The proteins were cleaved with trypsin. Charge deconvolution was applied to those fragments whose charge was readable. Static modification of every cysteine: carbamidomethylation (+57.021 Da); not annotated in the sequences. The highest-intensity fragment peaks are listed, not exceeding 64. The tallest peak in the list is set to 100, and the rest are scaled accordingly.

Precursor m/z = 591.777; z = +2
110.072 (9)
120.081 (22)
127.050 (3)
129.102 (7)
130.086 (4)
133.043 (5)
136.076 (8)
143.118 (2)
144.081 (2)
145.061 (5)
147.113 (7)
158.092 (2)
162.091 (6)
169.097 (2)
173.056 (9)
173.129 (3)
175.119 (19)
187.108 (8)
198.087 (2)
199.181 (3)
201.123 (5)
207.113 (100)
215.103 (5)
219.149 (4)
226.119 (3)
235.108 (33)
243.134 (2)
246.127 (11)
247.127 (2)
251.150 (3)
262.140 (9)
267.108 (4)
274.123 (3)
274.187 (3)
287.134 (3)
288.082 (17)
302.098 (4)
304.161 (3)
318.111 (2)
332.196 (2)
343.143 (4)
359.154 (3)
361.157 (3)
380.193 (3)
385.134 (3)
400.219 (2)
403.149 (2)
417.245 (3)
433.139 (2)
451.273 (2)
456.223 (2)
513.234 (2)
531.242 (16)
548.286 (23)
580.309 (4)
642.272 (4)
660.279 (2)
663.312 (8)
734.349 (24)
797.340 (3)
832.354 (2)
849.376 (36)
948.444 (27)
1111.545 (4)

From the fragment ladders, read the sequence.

The uncharged mass of the precursor at m/z 591.777 (2+) is 1181.539 Da.

Here is the y series, read from the C-terminus and starting from water plus a proton (19.018):
y1 175.119: +156.101 = R
y2 304.161: +129.042 = E
y3 417.245: +113.084 = L/I
y4 548.286: +131.041 = M
y5 663.312: +115.026 = D
y6 734.349: +71.037 = A
y7 849.376: +115.027 = D
y8 948.444: +99.068 = V
Taking the last y ion from MH+ leaves 234.10 = a gap consistent with A + Y, or F + S, or H + P

These singly charged ions give only part of the sequence: (234.10 Da)VDADMLER. L is written for L/I.

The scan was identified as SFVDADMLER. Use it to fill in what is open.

SF accounts for the 234.10 gap (calc. 234.100).
Its calculated mass is 1181.539 Da, and the precursor gives 1181.539.

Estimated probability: 0.99
Matched peaks: 120.081 immonium F, 158.092 y1-NH3, 175.119 y1, 187.108 internal VD-CO, 207.113 a2, 215.103 internal VD, 235.108 b2, 243.134 internal LE, 287.134 y2-NH3, 302.098 internal DAD, 304.161 y2, 318.111 internal ADM, 400.219 y3-NH3, 417.245 y3, 433.139 internal DADM, 548.286 y4, 663.312 y5, 734.349 y6, 832.354 y7-NH3, 849.376 y7, 948.444 y8